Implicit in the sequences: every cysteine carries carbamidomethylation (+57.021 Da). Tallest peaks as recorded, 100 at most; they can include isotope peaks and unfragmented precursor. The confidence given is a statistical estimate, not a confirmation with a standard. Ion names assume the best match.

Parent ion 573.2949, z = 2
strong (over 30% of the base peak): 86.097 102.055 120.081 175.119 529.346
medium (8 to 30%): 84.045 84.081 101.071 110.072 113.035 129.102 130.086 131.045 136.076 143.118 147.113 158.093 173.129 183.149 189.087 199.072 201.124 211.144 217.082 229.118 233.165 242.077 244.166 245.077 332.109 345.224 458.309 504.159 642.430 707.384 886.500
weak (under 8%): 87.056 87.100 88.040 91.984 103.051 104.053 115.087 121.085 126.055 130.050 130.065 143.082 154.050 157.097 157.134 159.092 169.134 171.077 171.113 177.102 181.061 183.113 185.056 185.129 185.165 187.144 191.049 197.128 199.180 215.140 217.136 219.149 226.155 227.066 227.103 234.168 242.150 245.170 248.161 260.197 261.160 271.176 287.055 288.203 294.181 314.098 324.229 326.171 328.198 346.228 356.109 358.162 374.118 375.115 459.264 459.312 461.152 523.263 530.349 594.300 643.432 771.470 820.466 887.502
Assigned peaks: 175.119: y1+ +R | 288.203: y2+ +L | 345.224: y3+ +G | 458.309: y4+ +L | 529.346: y5+ +A | 642.430: y6+ +L | 771.470: y7+ +E | 886.500: y8+ +D | 131.045: b1+ +[Carbamyl]-S | 375.115: b3+ +ED | 504.159: b4+ +E | 158.093: y1-NH3+ | 271.176: y2-NH3+ | 328.198: y3-NH3+ | 242.077: b2-H2O+ | 103.051: a1+ | 242.150: int(ALG) | 356.109: int(EDE-H2O) | 358.162: int(DEL) | 374.118: int(EDE) | 84.045: imm. E-H2O | 86.097: imm. L/I | 88.040: imm. D | 102.055: imm. E | 87.100: imm. L/I iso1 | 346.228: y3+ iso1 | 459.312: y4+ iso1 | 530.349: y5+ iso1 | 643.432: y6+ iso1 | 887.502: y8+ iso1
Candidate: [Carbamyl]-SEDELALGLR, probability 0.90
Modifications: carbamylation on the N-terminus
Chemical formula: C47H80N14O19
Monoisotopic mass: 1144.5724 Da
Matched intensity: 39%
Neutral mass: 1144.575 Da
Residues the ladder does not order: none

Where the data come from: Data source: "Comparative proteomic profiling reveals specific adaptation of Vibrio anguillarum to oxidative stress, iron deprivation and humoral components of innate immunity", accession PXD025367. This sample is of Vibrio anguillarum origin. Digestion protease: trypsin. MS/MS on Q Exactive, fragmentation by HCD.